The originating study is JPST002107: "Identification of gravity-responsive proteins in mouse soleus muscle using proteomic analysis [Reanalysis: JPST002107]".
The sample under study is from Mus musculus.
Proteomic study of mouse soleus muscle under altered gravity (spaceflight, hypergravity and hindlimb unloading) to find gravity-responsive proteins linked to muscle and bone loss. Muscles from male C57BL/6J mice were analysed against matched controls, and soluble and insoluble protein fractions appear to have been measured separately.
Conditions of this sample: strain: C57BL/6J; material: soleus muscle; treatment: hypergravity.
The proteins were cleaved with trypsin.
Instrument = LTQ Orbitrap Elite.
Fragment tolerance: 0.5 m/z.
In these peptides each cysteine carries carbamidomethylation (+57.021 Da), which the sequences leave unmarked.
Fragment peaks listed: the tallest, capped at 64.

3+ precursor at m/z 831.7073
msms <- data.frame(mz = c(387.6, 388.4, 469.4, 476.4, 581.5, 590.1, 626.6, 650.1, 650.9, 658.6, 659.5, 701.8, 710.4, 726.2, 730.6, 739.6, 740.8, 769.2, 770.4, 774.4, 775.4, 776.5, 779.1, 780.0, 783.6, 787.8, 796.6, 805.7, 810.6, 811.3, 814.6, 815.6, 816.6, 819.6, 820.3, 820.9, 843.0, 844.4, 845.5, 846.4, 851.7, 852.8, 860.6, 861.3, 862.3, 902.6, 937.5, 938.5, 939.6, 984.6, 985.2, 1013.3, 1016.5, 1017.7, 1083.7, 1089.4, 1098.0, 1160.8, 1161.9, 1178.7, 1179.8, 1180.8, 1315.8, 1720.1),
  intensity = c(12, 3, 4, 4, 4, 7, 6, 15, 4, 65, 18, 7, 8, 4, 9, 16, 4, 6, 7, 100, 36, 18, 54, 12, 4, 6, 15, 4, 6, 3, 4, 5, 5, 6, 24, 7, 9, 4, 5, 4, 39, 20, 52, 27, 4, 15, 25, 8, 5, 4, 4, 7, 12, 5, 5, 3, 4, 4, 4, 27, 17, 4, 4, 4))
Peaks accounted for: 476.4 is y4, 774.4 is y7, 387.6 is y7 2+, 845.5 is y8, 902.6 is y9, 1016.5 is y10, 1315.8 is y13, 658.6 is y13 2+, 701.8 is y14 2+, 779.1 is y16 2+, 984.6 is y20 2+, 937.5 is b11, 1178.7 is b14, 590.1 is b14 2+, 739.6 is b17 2+, 796.6 is b18 2+, 860.6 is b20 2+, 851.7 is b20-H2O 2+, 730.6 is y15 2+ or b17-H2O 2+, 775.4 is y7 isotope, 938.5 is b11 isotope, 1017.7 is y10 isotope, 1179.8 is b14 isotope
First choice: GDAGPAGPKGEPGSP(+15.99)GENGAP(+15.99)GQM(+15.99)GPR (low); else GDAGPAGPKGEPGSP(+15.99)GENGAP(+15.99)GQMGP(+15.99)R (very low)
These differ only in where the modification sits.